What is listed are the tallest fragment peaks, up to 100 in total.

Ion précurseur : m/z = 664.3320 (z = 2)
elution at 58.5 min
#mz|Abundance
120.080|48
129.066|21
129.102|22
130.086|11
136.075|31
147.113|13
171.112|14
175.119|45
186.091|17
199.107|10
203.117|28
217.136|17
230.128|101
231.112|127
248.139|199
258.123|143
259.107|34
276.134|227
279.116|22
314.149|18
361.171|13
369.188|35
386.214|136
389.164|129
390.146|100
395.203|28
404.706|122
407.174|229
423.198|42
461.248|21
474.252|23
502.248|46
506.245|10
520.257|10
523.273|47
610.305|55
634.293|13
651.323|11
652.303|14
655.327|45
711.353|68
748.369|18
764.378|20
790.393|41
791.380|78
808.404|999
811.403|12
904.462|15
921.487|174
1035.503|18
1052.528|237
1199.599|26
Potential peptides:
1) QFMLPTSHPNR: confident
Theoretical neutral mass: 1326.6503 Da
Mass error: -0.6 ppm
Matched intensity: 86%
Backbone bonds with an ion: 9 of 10
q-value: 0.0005
Measured neutral mass: 1326.649 Da
Cleavage: one end was not made by the enzyme
Order taken from the database: P9-N10
Peak labels:
175.12	y1
386.21	y3
523.27	y4
610.31	y5
711.35	y6
808.40	y7
404.71	y7(2+)
921.49	y8
461.25	y8(2+)
1052.53	y9
1199.60	y10
276.13	b2
407.17	b3
520.26	b4
369.19	y3-17
506.25	y4-17
790.39	y7-18
791.38	y7-17
904.46	y8-17
1035.50	y9-17
258.12	b2-18
259.11	b2-17
389.16	b3-18
390.15	b3-17
502.25	b4-18
248.14	a2
655.33	prec-18(2+)
171.11	internal-PT-28
199.11	internal-PT
279.12	internal-FM
423.20	internal-PTSH
634.29	internal-PTSHPN
120.08	imm F

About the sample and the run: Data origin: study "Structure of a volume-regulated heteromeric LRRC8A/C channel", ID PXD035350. Species in the dataset: Homo sapiens and Mus musculus. Enzyme used for proteolysis: trypsin. The instrument was Orbitrap Exploris 480.